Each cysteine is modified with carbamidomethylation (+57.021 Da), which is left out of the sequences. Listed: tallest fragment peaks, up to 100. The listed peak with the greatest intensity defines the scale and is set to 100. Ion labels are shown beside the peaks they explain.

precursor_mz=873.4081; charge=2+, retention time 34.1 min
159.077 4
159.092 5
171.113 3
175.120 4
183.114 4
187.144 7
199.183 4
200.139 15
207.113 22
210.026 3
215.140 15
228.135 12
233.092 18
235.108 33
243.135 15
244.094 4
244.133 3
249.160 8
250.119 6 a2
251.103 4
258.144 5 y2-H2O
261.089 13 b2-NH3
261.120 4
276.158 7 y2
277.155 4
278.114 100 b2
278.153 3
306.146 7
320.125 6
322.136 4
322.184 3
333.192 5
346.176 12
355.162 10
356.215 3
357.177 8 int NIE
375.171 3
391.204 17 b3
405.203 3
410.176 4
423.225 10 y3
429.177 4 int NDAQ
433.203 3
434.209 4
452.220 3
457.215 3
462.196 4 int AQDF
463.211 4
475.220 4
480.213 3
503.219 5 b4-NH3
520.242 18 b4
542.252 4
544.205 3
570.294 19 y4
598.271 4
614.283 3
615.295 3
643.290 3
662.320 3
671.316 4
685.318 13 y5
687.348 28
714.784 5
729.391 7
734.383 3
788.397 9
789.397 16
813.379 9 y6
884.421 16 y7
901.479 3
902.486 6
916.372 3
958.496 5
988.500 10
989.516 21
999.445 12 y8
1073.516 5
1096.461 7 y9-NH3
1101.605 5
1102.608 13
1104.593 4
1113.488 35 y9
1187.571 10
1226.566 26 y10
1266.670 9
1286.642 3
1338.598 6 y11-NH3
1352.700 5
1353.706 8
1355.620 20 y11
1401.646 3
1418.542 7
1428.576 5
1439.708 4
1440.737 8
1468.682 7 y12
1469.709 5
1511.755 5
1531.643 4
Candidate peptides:
1) YNIEINDAQDFFEK	99%
Precursor error: +4.1 ppm | Measured neutral mass: 1744.802 Da

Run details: Proteolytic enzyme: trypsin. Fragmented using HCD.